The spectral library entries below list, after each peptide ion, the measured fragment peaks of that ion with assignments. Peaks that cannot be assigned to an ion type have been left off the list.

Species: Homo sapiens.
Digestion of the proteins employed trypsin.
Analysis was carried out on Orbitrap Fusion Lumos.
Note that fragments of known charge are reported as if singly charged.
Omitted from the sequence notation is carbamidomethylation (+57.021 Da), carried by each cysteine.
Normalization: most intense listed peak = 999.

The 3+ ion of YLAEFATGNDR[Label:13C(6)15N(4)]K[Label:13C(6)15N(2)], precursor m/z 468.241
120.081 <320> = immonium F
136.076 <889> = immonium Y
137.117 <83> = y_1-H2O
155.082 <72> = internal AT-H2O
155.127 <84> = y_1
157.134 <84> = internal LA-CO
173.092 <110> = internal AT
185.128 <108> = internal LA
201.087 <247> = internal AE
249.160 <651> = a_2
277.154 <192> = b_2
321.237 <81> = y_2
348.156 <155> = internal AEF
354.692 <74> = y_6++
454.739 <77> = y_8-H2O++
459.221 <71> = b_4-H2O
607.328 <320> = y_5
708.377 <496> = y_6
779.413 <493> = y_7
926.482 <788> = y_8
1037.514 <171> = y_9-H2O
1055.526 <208> = y_9
1108.550 <96> = y_10-H2O
1126.561 <999> = y_10
Probability: 99%

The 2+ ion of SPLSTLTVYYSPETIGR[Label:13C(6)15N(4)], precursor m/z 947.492
157.097 <48> = a_2
185.092 <30> = b_2
242.149 <29> = y_2
280.165 <71> = b_3-H2O
298.177 <77> = b_3
385.207 <38> = b_4
468.245 <77> = b_5-H2O
581.330 <49> = b_6-H2O
599.340 <72> = b_6
682.378 <236> = y_6
700.390 <30> = b_7
769.408 <109> = y_7
781.445 <78> = b_8-H2O
932.471 <346> = y_8
938.976 <57> = prec-NH3++
1095.535 <999> = y_9
1194.603 <446> = y_10
1295.649 <823> = y_11
1408.733 <262> = y_12
1509.784 <179> = y_13
1596.822 <99> = y_14
Probability: 99%

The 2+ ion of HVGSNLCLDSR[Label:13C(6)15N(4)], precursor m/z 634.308
110.071 <70> = immonium H
185.127 <14> = y_1
209.140 <167> = a_2
237.135 <170> = b_2
266.159 <15> = a_3
272.159 <134> = y_2
483.243 <12> = y_4-NH3
590.311 <13> = b_6-H2O
660.299 <21> = y_5
887.429 <16> = y_7
974.462 <20> = y_8
996.457 <130> = b_9
1031.483 <575> = y_9
1130.556 <160> = y_10
1267.616 <999> = prec
Probability: 99%

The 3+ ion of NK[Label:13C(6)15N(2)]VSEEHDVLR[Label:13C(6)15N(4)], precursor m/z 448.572
110.071 <134> = immonium H
185.127 <107> = y_1
185.165 <114> = internal VL-CO
213.160 <58> = internal VL
234.133 <112> = b_2-NH3
251.160 <63> = b_2
298.211 <56> = y_2
350.229 <61> = b_3
397.280 <161> = y_3
488.740 <45> = y_8-H2O++
512.307 <380> = y_4
649.366 <411> = y_5
760.401 <126> = y_6-H2O
778.409 <236> = y_6
889.442 <68> = y_7-H2O
907.451 <155> = y_7
994.483 <999> = y_8
1075.540 <76> = y_9-H2O
1093.552 <795> = y_9
1229.662 <219> = y_10
1343.705 <427> = prec
Probability: 99%

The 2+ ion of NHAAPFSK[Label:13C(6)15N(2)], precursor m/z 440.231
110.071 <170> = immonium H
120.081 <55> = immonium F
137.117 <281> = y_1-H2O
155.127 <260> = y_1
207.113 <46> = internal FS-CO
209.103 <48> = internal HA
224.114 <121> = a_2
224.149 <106> = y_2-H2O
235.083 <519> = b_2-NH3
235.108 <54> = internal FS
240.134 <34> = internal AAP
242.159 <353> = y_2
252.109 <787> = b_2
280.141 <35> = internal HAA
305.136 <41> = b_3-H2O
306.120 <129> = b_3-NH3
323.146 <304> = b_3
332.161 <73> = internal PFS
377.157 <179> = b_4-NH3
389.228 <61> = y_3
394.184 <471> = b_4
431.225 <59> = prec-H2O++
468.270 <51> = y_4-H2O
486.280 <639> = y_4
491.239 <77> = b_5
557.318 <363> = y_5
621.278 <68> = b_6-NH3
628.354 <999> = y_6
638.305 <118> = b_6
708.317 <38> = b_7-NH3
725.335 <53> = b_7
765.414 <634> = y_7
Probability: 99%